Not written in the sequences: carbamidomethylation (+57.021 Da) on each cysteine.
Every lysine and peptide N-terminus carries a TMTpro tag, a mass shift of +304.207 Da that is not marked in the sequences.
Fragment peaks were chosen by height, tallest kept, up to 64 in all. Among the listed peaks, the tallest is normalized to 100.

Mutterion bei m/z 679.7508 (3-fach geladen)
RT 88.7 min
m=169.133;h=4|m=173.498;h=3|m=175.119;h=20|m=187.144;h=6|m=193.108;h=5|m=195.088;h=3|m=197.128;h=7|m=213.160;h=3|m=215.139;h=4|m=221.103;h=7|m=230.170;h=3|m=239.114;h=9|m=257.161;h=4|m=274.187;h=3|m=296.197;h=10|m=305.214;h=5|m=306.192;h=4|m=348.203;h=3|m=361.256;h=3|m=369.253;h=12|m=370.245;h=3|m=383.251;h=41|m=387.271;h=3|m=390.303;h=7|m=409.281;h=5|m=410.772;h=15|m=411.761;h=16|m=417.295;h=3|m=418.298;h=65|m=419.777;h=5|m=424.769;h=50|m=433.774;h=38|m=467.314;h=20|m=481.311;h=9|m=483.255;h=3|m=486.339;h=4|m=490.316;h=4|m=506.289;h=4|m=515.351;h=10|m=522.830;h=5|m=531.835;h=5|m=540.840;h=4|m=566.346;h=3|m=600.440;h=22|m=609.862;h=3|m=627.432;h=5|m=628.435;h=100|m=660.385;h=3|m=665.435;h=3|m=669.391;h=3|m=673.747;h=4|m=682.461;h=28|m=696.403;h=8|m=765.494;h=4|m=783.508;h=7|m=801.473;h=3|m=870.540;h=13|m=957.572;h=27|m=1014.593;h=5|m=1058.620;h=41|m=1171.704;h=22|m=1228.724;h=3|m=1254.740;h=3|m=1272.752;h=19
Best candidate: LPLHTLTSSTPVVLVR
Match confidence: very high
Molecular formula: C87[13C]7H162N22[15N]2O25; Share of listed intensity explained: 83%; Cleavages seen: 14 of 15; Protein: Transmembrane protein 11, mitochondrial (Tmem11, B0BN86); Residues: 144-159; Protein's organism: Rattus norvegicus; Neutral mass: 2036.231 Da
Peak assignments: 175.119 is y1; 274.187 is y2; 387.271 is y3; 486.339 is y4; 682.461 is y6; 783.508 is y7; 870.540 is y8; 957.572 is y9; 1058.620 is y10; 1171.704 is y11; 1272.752 is y12; 418.298 is b1; 515.351 is b2; 628.435 is b3; 765.494 is b4; 383.251 is b4^2; 433.774 is b5^2; 490.316 is b6^2; 540.840 is b7^2; 1254.740 is b9; 257.161 is y2-17; 370.245 is y3-17; 665.435 is y6-17; 696.403 is y13-18^2; 801.473 is y15-18^2; 424.769 is b5-18^2; 481.311 is b6-18^2; 531.835 is b7-18^2; 669.391 is b10-18^2; 390.303 is a1; 600.440 is a3; 673.747 is precursor-18^3; 169.133 is int(PV-28); 187.144 is int(TL-28); 197.128 is int(PV); 213.160 is int(VL); 215.139 is int(TL); 221.103 is int(HT-18); 239.114 is int(HT); 296.197 is int(PVV); 348.203 is int(PLH); 409.281 is int(PVVL); 305.214 is tag ion

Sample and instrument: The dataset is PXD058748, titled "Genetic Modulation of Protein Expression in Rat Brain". Organism of origin: Rattus norvegicus. Sample conditions: material: whole brain. Proteolytic enzyme: trypsin. Spectra were acquired by HCD fragmentation; the instrument was Orbitrap Fusion.